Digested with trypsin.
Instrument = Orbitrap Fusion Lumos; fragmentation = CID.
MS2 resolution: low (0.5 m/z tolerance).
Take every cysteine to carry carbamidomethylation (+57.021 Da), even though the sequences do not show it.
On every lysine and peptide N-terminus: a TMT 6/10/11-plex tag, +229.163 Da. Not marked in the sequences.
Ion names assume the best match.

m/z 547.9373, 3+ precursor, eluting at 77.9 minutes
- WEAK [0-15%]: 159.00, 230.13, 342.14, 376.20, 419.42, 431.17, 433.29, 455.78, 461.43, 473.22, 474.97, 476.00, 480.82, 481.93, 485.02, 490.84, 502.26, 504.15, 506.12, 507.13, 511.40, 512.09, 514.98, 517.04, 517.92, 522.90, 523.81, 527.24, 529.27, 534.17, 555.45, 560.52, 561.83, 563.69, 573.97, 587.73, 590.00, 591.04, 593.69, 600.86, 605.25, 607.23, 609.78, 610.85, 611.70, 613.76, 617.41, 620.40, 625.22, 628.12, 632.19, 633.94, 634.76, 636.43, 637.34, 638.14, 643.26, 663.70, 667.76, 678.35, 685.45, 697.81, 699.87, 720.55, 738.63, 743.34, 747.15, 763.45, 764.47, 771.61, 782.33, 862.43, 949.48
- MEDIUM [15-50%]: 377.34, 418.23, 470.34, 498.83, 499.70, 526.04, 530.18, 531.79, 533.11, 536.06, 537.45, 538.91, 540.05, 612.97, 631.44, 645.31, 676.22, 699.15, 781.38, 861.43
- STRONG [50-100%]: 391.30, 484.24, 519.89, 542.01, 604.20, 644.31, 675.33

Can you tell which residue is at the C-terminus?
It is arginine (R).

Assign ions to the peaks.
418.23 -> y3 +GWR | 533.11 -> y4 +D | 604.20 -> y5 +A | 675.33 -> y6 +A | 861.43 -> y7 +W | 431.17 -> y7²⁺ | 529.27 -> b3 +EVA | 644.31 -> b4 +D | 781.38 -> b5 +H | 391.30 -> b5²⁺ | 484.24 -> b6²⁺ +W | 519.89 -> b7²⁺ +A | 555.45 -> b8²⁺ +A | 612.97 -> b9²⁺ +D | 949.48 -> b6-H2O | 542.01 -> parent-H2O³⁺ | 159.00 -> Imm-W | 419.42 -> y3 isotope | 534.17 -> y4 isotope | 605.25 -> y5 isotope | 645.31 -> b4 isotope | 676.22 -> y6 isotope | 782.33 -> b5 isotope | 862.43 -> y7 isotope

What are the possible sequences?
EVADHWAADGWR (99%)

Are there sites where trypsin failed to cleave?
No.